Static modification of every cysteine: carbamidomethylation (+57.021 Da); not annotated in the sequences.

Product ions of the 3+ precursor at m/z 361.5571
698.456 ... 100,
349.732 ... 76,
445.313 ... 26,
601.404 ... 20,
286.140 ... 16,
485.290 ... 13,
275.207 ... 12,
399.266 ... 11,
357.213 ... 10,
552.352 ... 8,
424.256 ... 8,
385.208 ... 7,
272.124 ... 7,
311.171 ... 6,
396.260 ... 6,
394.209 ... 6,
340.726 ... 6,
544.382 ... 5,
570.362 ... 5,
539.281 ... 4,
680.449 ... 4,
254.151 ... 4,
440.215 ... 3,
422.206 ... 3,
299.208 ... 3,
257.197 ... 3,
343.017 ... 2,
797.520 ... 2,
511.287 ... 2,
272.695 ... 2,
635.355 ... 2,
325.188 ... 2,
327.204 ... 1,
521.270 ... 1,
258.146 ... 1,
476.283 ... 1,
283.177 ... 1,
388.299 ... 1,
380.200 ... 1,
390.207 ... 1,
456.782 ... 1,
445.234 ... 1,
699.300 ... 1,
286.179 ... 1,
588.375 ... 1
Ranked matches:
#1 LGDVPGVGIKK (99%)
Elemental formula: C49H87N13O14
Monoisotopic mass: 1081.6495 Da
Bonds covered: 8 of 10
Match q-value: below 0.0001
Protein: Transcription termination/antitermination protein NusA (nusA, Q1DAM8)
Location: 513-523
Protein's organism: Myxococcus xanthus
Measured neutral mass: 1081.649 Da
Residues whose order the peaks leave open: G8-I9
Labelled peaks:
internal VPG 254.151
y2-H2O 257.197
a3 258.146
internal GDV 272.124
y5++ 272.695
y2 275.207
b3 286.140
internal GIK 299.208
internal PGVG 311.171
internal GVGI 327.204
y7++ 349.732
a4 357.213
b4 385.208
y8++ 399.266
internal PGVGI 424.256
y4 445.313
y9++ 456.782
y10-H2O++ 476.283
y10++ 485.290
a6 511.287
b6-H2O 521.270
b6 539.281
y5 544.382
internal PGVGIK 552.352
y6 601.404
y7 698.456
y8 797.520

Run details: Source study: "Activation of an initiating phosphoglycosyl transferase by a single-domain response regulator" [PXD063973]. Species: Myxococcus xanthus DK 1622. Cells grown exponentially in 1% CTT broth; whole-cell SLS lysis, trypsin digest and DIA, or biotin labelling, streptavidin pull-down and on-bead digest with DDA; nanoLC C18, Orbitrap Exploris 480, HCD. The sample: strain: DK1622 background; material: cells. The proteins underwent trypsin digestion. Which instrument and fragmentation? Orbitrap Exploris 480 and HCD.